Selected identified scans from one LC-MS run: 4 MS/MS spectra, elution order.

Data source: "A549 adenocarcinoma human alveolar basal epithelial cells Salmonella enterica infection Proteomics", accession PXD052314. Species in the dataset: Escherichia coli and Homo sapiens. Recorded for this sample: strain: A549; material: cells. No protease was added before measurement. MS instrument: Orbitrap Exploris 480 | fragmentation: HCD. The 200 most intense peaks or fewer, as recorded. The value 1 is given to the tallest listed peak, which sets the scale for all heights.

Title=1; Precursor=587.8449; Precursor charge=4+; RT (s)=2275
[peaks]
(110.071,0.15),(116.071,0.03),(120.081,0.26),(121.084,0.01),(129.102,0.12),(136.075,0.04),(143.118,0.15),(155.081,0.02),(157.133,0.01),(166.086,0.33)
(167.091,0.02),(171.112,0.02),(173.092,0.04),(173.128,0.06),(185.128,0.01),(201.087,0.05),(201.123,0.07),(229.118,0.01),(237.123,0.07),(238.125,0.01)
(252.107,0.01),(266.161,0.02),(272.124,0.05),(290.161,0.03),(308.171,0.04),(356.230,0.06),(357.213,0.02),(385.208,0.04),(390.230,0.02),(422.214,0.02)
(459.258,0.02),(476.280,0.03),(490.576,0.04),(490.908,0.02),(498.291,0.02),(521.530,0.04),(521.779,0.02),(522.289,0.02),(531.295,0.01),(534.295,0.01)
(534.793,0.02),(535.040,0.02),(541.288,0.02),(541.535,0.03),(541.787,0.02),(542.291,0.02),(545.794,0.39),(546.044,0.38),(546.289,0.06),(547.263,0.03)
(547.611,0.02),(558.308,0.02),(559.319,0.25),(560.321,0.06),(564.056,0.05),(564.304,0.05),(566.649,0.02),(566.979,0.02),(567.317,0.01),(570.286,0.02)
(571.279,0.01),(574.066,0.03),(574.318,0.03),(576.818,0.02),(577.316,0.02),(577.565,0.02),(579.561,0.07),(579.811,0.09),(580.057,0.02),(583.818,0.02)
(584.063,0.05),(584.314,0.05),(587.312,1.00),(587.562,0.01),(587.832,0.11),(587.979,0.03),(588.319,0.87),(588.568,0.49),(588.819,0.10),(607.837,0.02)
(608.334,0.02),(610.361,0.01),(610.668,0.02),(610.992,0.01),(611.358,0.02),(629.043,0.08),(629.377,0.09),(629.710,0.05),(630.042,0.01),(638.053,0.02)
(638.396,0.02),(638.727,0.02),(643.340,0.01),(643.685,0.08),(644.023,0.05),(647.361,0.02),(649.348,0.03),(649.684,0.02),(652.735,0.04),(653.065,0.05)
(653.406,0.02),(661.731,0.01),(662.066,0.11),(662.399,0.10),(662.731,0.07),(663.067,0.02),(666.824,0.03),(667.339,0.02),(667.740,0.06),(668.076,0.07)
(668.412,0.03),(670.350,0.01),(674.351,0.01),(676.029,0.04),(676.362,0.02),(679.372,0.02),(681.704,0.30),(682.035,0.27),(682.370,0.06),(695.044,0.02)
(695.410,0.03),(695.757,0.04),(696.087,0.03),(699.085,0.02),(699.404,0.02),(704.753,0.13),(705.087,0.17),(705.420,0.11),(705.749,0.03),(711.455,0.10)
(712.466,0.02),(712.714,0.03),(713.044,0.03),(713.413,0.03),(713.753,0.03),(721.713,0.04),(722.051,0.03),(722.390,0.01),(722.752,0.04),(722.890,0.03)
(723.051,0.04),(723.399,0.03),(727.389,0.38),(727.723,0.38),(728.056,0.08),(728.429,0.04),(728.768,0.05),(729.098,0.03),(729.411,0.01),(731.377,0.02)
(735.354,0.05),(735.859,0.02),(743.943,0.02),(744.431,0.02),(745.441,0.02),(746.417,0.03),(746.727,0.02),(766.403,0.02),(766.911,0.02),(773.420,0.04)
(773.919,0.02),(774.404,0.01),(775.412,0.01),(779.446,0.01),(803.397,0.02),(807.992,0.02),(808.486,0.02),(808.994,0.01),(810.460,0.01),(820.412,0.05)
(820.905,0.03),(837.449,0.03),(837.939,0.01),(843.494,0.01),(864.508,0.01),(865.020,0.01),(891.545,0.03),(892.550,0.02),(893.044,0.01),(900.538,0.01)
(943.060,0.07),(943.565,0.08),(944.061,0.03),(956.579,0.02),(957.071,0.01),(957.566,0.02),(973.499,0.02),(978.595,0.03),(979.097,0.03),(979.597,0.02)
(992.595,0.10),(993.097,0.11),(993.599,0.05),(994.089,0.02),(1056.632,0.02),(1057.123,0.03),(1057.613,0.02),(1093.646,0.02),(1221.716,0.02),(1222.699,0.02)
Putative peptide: AEALIKHKPSVKGRAQLGVQAF
Estimated confidence: 90%
Alternatives: none found
Error: +0.7 ppm | Share of listed intensity explained: 23% | Backbone bonds with an ion: 9 of 21 | Protein's organism: Homo sapiens | Precursor neutral mass: 2347.350 Da
Ions assigned:
- 166.09: y1
- 237.12: y2
- 729.41: y14++
- 201.09: b2
- 272.12: b3
- 385.21: b4
- 498.29: b5
- 891.55: b8
- 943.06: b18++
- 629.04: b18+++
- 992.60: b19++
- 662.07: b19+++
- 1056.63: b20++
- 704.75: b20+++
- 728.43: b21+++
- 745.44: b7-H2O
- 746.42: b7-NH3
- 173.09: a2
- 357.21: a4
- 110.07: Imm-H
- 120.08: Imm-F
- 121.08: Imm-F 13C
- 167.09: y1 13C
- 238.13: y2 13C
- 629.38: b18+++ 13C
- 629.71: b18+++ 13C2
- 630.04: b18+++ 13C3
- 662.40: b19+++ 13C
- 662.73: b19+++ 13C2
- 663.07: b19+++ 13C3
- 705.09: b20+++ 13C
- 705.42: b20+++ 13C2
- 705.75: b20+++ 13C3
- 728.77: b21+++ 13C
- 729.10: b21+++ 13C2
- 892.55: b8 13C
- 943.57: b18++ 13C
- 944.06: b18++ 13C2
- 993.10: b19++ 13C
- 993.60: b19++ 13C2

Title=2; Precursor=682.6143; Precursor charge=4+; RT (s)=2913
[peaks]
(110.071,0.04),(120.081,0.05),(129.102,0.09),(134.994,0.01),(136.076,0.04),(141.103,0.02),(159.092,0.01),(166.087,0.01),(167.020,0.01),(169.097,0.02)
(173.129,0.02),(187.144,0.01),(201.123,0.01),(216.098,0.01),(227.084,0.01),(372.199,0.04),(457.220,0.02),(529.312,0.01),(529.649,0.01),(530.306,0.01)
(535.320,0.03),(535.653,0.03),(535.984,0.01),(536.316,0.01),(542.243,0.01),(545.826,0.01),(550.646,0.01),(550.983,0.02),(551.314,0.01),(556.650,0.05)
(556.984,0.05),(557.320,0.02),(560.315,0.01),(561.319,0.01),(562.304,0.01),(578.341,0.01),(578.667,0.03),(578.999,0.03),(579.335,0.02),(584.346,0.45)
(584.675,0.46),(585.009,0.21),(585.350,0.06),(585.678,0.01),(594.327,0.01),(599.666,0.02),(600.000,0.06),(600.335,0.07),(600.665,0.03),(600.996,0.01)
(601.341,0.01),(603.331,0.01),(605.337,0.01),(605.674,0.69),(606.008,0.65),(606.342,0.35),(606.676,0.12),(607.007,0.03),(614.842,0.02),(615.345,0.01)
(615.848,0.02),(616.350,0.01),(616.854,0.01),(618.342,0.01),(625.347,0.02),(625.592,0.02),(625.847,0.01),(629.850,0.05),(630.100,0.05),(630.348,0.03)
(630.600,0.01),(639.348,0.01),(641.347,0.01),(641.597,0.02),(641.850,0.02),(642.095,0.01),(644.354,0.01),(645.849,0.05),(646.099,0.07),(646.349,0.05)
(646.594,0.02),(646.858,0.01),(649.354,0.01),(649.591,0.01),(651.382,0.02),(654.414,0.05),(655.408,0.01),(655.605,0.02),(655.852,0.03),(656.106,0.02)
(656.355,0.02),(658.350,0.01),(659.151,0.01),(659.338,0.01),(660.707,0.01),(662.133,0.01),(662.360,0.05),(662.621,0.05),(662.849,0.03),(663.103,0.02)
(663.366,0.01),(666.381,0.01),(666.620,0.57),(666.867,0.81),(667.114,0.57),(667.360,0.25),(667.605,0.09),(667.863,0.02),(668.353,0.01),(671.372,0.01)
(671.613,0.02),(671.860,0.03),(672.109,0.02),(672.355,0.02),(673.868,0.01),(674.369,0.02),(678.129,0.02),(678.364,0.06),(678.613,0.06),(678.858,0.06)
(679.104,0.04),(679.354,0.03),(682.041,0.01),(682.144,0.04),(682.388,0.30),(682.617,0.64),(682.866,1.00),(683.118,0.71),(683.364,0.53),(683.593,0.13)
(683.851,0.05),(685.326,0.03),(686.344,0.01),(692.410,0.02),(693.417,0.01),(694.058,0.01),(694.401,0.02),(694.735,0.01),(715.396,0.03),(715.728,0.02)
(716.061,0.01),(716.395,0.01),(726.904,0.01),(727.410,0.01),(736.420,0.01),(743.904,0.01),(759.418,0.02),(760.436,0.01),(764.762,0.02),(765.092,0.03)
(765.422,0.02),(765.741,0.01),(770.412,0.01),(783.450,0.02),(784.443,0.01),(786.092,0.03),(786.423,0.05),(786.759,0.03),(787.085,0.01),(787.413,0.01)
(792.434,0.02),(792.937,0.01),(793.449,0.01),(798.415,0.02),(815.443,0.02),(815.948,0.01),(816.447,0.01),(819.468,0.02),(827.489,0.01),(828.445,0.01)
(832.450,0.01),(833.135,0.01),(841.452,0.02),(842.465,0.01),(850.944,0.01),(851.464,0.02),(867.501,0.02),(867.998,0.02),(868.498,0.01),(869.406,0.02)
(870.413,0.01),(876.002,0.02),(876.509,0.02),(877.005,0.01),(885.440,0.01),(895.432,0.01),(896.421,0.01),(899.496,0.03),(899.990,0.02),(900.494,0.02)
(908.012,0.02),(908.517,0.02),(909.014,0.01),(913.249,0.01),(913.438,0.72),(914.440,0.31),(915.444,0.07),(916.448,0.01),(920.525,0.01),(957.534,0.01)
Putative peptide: TNRPDTLDPALM[Oxidation]RPGRLDRKIEF
Estimated confidence: 90%
Alternatives: none found
Error: -0.2 ppm | Share of listed intensity explained: 66% | Backbone bonds with an ion: 10 of 22 | Protein's organism: Homo sapiens | Precursor neutral mass: 2726.428 Da
Ions assigned:
- 166.09: y1
- 692.41: y5
- 920.53: y7
- 615.85: y10++
- 908.01: y15++
- 605.67: y15+++
- 715.40: y18+++
- 786.09: y20+++
- 216.10: b2
- 372.20: b3
- 685.33: b6
- 798.42: b7
- 913.44: b8
- 457.22: b8++
- 530.31: y8-NH3++
- 815.44: y13-NH3++
- 899.50: y15-NH3++
- 895.43: b8-H2O
- 896.42: b8-NH3
- 770.41: a7
- 885.44: a8
- 666.62: precursor-CH4SO++++
- 678.36: precursor-NH3++++
- 682.62: precursor++++
- 542.24: internal-PDTLD
- 120.08: Imm-F
- 606.01: y15+++ 13C
- 606.34: y15+++ 13C2
- 606.68: y15+++ 13C3
- 616.35: y10++ 13C
- 616.85: y10++ 13C2
- 666.87: precursor-CH4SO++++ 13C
- 667.11: precursor-CH4SO++++ 13C2
- 667.36: precursor-CH4SO++++ 13C3
- 678.61: precursor-NH3++++ 13C
- 682.87: precursor++++ 13C
- 683.12: precursor++++ 13C2
- 683.36: precursor++++ 13C3
- 693.42: y5 13C
- 715.73: y18+++ 13C
- 716.06: y18+++ 13C2
- 716.40: y18+++ 13C3
- 786.42: y20+++ 13C
- 786.76: y20+++ 13C2
- 815.95: y13-NH3++ 13C
- 816.45: y13-NH3++ 13C2
- 899.99: y15-NH3++ 13C
- 900.49: y15-NH3++ 13C2
- 908.52: y15++ 13C
- 909.01: y15++ 13C2
- 914.44: b8 13C
- 915.44: b8 13C2
- 916.45: b8 13C3

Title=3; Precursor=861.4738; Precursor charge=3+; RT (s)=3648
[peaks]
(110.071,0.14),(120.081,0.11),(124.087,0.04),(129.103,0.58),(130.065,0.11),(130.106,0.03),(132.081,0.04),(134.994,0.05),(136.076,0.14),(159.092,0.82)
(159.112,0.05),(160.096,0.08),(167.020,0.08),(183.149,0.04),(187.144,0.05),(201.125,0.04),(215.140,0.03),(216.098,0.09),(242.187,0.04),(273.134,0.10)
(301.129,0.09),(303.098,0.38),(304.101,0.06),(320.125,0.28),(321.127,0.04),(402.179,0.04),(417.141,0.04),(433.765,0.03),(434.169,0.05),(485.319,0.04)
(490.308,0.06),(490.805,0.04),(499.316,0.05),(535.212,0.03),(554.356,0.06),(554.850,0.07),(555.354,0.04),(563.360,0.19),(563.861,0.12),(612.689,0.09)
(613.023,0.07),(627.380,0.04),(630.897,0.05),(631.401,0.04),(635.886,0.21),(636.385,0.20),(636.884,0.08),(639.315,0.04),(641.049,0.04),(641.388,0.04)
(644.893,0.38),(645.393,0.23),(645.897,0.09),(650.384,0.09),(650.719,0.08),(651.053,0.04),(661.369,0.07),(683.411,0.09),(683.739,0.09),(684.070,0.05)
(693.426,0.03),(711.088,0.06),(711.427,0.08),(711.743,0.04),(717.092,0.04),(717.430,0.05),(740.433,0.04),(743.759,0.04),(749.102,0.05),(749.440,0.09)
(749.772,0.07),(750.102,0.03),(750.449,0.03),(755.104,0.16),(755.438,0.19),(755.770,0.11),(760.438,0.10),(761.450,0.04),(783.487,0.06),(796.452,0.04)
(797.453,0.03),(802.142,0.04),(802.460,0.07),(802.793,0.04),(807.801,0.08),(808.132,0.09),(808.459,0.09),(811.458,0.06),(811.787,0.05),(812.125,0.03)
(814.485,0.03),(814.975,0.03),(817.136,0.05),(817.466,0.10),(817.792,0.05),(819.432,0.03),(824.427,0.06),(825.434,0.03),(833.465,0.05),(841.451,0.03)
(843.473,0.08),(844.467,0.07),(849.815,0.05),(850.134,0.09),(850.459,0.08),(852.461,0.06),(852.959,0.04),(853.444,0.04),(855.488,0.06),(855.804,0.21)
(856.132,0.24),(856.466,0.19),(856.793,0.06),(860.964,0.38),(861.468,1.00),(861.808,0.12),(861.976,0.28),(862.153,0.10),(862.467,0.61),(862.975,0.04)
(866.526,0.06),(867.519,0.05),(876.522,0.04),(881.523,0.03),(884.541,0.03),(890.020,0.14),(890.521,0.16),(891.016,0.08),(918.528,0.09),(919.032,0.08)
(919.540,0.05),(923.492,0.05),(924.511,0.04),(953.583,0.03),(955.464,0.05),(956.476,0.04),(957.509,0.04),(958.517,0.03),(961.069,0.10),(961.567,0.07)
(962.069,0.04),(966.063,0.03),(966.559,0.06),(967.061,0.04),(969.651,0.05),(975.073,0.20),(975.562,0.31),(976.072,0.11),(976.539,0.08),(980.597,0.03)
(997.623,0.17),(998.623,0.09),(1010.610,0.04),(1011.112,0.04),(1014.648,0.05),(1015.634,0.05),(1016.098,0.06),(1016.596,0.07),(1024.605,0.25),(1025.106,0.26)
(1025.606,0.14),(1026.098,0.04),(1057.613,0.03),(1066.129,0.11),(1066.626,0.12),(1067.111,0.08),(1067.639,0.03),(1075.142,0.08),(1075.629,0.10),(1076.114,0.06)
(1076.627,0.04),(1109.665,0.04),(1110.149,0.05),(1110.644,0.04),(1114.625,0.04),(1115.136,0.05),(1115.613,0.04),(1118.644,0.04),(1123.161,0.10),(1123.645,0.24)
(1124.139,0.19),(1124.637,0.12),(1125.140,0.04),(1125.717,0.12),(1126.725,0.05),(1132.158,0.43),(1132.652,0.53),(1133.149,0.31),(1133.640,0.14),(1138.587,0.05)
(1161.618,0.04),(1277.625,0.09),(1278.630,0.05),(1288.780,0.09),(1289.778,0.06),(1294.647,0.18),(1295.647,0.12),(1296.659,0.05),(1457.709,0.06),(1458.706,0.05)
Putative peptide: QSKRGILTLKYPIEHGIITNWD
Estimated confidence: 90%
Alternatives: none found
Error: -0.8 ppm | Share of listed intensity explained: 46% | Backbone bonds with an ion: 11 of 21 | Precursor neutral mass: 2581.400 Da
Ions assigned:
- 320.13: y2
- 434.17: y3
- 535.21: y4
- 955.46: y8
- 1294.65: y11
- 1457.71: y12
- 216.10: b2
- 783.49: b7
- 884.54: b8
- 997.62: b9
- 499.32: b9++
- 1125.72: b10
- 563.36: b10++
- 1288.78: b11
- 644.89: b11++
- 693.43: b12++
- 814.49: b14++
- 1024.61: b18++
- 1075.14: b19++
- 1132.16: b20++
- 417.14: y3-NH3
- 1277.63: y11-NH3
- 639.32: y11-NH3++
- 866.53: b8-H2O
- 867.52: b8-NH3
- 433.77: b8-H2O++
- 980.60: b9-NH3
- 490.31: b9-H2O++
- 554.36: b10-H2O++
- 554.85: b10-NH3++
- 635.89: b11-H2O++
- 1016.10: b18-NH3++
- 1066.13: b19-H2O++
- 1123.16: b20-H2O++
- 1123.65: b20-NH3++
- 855.49: precursor-H2O+++
- 855.80: precursor-NH3+++
- 187.14: internal-LT-CO
- 215.14: internal-LT
- 242.19: internal-LK
- 273.13: internal-NW-CO
- 301.13: internal-NW
- 402.18: internal-TNW
- 110.07: Imm-H
- 136.08: Imm-Y
- 159.09: Imm-W
- 160.10: Imm-W 13C
- 321.13: y2 13C
- 490.81: b9-H2O++ 13C
- 555.35: b10-NH3++ 13C
- 563.86: b10++ 13C
- 636.39: b11-H2O++ 13C
- 636.88: b11-H2O++ 13C2
- 645.39: b11++ 13C
- 645.90: b11++ 13C2
- 856.13: precursor-NH3+++ 13C
- 856.47: precursor-NH3+++ 13C2
- 856.79: precursor-NH3+++ 13C3
- 998.62: b9 13C
- 1016.60: b18-NH3++ 13C
- 1025.11: b18++ 13C
- 1025.61: b18++ 13C2
- 1066.63: b19-H2O++ 13C
- 1124.14: b20-NH3++ 13C
- 1124.64: b20-NH3++ 13C2
- 1125.14: b20-NH3++ 13C3
- 1126.73: b10 13C
- 1132.65: b20++ 13C
- 1133.15: b20++ 13C2
- 1278.63: y11-NH3 13C
- 1289.78: b11 13C
- 1295.65: y11 13C
- 1296.66: y11 13C2
- 1458.71: y12 13C

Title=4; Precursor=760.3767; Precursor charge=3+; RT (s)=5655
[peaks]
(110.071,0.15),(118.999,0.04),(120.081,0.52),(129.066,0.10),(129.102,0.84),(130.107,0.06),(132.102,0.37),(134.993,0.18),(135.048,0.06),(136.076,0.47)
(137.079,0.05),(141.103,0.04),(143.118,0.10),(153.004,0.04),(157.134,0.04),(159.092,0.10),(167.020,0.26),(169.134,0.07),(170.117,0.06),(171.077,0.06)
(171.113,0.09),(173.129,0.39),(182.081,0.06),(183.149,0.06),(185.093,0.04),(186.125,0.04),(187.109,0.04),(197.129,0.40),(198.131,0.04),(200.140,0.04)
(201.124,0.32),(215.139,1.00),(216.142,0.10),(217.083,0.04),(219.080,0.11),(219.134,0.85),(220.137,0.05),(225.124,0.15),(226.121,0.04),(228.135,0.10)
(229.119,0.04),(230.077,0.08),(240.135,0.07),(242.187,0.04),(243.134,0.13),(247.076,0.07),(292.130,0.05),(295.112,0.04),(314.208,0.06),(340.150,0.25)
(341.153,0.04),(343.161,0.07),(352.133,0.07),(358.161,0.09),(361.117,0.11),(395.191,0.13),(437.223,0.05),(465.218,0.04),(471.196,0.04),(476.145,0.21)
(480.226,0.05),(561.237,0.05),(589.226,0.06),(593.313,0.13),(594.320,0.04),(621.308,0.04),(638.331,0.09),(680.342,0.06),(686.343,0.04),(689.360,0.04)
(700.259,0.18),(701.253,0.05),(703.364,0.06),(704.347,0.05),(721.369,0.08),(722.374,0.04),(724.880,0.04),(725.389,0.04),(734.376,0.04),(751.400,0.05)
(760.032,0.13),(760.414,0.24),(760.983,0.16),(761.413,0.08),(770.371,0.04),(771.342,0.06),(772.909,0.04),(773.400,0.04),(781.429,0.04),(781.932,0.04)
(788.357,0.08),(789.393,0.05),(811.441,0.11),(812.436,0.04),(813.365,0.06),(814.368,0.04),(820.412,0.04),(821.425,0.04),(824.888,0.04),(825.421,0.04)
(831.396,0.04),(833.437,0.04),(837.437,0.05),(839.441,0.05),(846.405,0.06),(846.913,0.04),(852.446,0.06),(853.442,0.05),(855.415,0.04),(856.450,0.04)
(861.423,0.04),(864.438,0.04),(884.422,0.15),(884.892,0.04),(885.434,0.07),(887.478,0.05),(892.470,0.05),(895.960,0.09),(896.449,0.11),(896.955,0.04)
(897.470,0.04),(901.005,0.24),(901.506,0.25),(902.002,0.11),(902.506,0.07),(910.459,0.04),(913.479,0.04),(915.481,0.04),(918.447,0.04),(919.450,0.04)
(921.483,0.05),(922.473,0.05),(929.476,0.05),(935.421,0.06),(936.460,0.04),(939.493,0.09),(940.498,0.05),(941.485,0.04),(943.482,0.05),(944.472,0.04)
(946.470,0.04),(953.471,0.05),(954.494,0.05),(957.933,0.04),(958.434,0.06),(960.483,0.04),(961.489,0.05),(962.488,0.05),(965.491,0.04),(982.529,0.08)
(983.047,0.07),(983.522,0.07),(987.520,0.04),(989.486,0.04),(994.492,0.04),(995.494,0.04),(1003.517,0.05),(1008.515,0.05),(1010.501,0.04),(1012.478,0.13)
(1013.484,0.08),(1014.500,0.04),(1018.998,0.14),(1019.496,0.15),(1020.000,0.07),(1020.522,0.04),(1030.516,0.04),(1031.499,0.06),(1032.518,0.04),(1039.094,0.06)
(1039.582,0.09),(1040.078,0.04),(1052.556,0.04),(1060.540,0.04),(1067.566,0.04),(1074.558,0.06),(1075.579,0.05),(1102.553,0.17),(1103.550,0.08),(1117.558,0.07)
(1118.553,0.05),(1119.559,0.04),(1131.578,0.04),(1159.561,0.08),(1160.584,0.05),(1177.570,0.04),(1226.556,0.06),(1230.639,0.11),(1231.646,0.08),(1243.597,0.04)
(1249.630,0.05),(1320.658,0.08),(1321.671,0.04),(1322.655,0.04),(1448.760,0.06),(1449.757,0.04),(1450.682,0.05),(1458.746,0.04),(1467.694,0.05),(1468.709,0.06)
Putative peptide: EIDMNDIKAFYQKMYGISL
Estimated confidence: 99%
Alternatives: none found
Error: +3.0 ppm | Share of listed intensity explained: 44% | Backbone bonds with an ion: 12 of 18 | Protein's organism: Homo sapiens | Precursor neutral mass: 2278.108 Da
Ions assigned:
- 132.10: y1
- 219.13: y2
- 811.44: y7
- 939.49: y8
- 1102.55: y9
- 1249.63: y10
- 1320.66: y11
- 1448.76: y12
- 724.88: y12++
- 781.43: y13++
- 895.96: y15++
- 961.49: y16++
- 1019.00: y17++
- 243.13: b2
- 358.16: b3
- 480.23: b8++
- 1177.57: b10
- 201.12: y2-H2O
- 314.21: y3-H2O
- 921.48: y8-H2O
- 922.47: y8-NH3
- 772.91: y13-NH3++
- 225.12: b2-H2O
- 340.15: b3-H2O
- 471.20: b4-H2O
- 700.26: b6-H2O
- 701.25: b6-NH3
- 1012.48: b9-H2O
- 1159.56: b10-H2O
- 1450.68: b12-H2O
- 855.42: b14-H2O++
- 215.14: a2
- 143.12: internal-GI-CO
- 171.11: internal-GI
- 200.14: internal-KA
- 219.08: internal-DM-CO
- 229.12: internal-ID
- 230.08: internal-ND
- 242.19: internal-IK
- 247.08: internal-DM
- 292.13: internal-YQ
- 295.11: internal-MY
- 343.16: internal-NDI
- 352.13: internal-MYG
- 361.12: internal-DMN
- 465.22: internal-MYGI
- 476.15: internal-DMND
- 120.08: Imm-F
- 136.08: Imm-Y
- 137.08: Imm-Y 13C
- 216.14: a2 13C
- 220.14: y2 13C
- 341.15: b3-H2O 13C
- 781.93: y13++ 13C
- 940.50: y8 13C
- 1013.48: b9-H2O 13C
- 1019.50: y17++ 13C
- 1020.00: y17++ 13C2
- 1103.55: y9 13C
- 1321.67: y11 13C
- 1449.76: y12 13C